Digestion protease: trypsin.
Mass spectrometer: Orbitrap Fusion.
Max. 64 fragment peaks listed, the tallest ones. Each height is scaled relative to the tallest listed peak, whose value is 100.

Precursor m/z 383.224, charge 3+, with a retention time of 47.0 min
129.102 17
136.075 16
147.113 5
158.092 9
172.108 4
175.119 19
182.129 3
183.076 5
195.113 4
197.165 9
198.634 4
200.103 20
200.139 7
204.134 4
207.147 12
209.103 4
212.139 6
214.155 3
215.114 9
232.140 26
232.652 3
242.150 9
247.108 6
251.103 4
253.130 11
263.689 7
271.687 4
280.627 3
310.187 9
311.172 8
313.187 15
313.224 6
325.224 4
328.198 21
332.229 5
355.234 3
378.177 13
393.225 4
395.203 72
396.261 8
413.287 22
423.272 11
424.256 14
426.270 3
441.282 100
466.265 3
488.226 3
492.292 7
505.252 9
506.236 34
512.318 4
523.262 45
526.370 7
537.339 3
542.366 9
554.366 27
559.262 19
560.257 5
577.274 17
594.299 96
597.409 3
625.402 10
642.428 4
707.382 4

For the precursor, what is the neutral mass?
1146.650 Da, i.e. (m/z − 1.00728) × 3.

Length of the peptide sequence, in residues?
10 residues.

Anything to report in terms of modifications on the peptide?
No reportable modification.

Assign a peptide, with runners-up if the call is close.
KAQIIAQYGR
How sure: 99%

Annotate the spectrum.
136.08 = Imm-Y, 158.09 = y1-NH3, 172.11 = internal AQ-CO, 175.12 = y1, 182.13 = b2-H2O, 200.10 = internal AQ, 200.14 = b2, 212.14 = b4-H2O^2+, 214.16 = internal QI-CO, 215.11 = y2-NH3, 232.14 = y2, 242.15 = internal QI, 310.19 = b3-H2O, 311.17 = b3-NH3, 313.19 = internal AQI, 328.20 = b3, 355.23 = internal QII, 378.18 = y3-NH3, 395.20 = y3, 413.29 = a4, 423.27 = b4-H2O, 424.26 = b4-NH3, 426.27 = internal AQII, 441.28 = b4, 505.25 = y4-H2O, 506.24 = y4-NH3, 523.26 = y4, 526.37 = a5, 537.34 = b5-NH3, 554.37 = b5, 577.27 = y5-NH3, 594.30 = y5, 597.41 = a6, 625.40 = b6, 707.38 = y6

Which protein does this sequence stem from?
Small ribosomal subunit protein uS15 (rpsO, A0A3E2VDE5, Enterocloster citroniae), residues 7 to 16.

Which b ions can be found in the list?
b2, b3, b4, b5 and b6.

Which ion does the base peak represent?
The m/z 441.282 peak is b4, meaning the first 4 residues (KAQI), charge 1+.

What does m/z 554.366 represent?
m/z 554.366 is assigned as b5, that is, the first 5 residues (KAQII), charge 1+.